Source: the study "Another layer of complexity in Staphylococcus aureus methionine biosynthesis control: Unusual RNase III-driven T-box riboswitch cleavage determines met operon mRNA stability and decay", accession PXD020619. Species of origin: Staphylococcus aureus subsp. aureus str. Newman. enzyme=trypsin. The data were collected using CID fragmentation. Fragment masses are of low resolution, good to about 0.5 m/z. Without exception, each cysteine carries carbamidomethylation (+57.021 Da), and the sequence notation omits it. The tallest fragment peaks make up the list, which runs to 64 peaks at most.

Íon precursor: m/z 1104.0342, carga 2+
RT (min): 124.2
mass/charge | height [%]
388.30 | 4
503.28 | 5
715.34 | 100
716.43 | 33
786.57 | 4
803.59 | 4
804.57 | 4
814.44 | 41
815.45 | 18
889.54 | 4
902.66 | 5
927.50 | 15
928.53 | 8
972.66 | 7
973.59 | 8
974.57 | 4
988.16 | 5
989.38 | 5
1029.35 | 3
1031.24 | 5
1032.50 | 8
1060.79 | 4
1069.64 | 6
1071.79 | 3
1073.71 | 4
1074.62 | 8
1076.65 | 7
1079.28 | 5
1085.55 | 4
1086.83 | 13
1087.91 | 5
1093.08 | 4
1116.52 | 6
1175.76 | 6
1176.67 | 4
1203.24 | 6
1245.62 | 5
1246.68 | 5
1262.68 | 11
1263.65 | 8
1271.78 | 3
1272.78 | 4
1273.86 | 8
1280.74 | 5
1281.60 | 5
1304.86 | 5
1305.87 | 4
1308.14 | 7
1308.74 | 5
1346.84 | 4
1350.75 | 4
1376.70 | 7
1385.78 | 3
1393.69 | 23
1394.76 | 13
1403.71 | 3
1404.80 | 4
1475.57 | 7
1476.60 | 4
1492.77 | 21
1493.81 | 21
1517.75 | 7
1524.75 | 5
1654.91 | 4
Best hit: [+26.0157]-QLATNEGYETFIVPDDVGGR, 40%; anything else, 60%
Neutral mass: 2206.054 Da
Fragment ions: 388.30 = y4+, 503.28 = y5+, 715.34 = y7+, 814.44 = y8+, 927.50 = y9+, 1074.62 = y10+, 1175.76 = y11+, 1524.75 = y14+, 1032.50 = b9+, 1280.74 = b11+, 1393.69 = b12+, 1492.77 = b13+, 1116.52 = b10-NH3+, 1262.68 = b11-H2O+, 1376.70 = b12-NH3+, 716.43 = y7+ M+1, 815.45 = y8+ M+1, 928.53 = y9+ M+1, 1176.67 = y11+ M+1, 1263.65 = b11-H2O+ M+1, 1394.76 = b12+ M+1, 1493.81 = b13+ M+1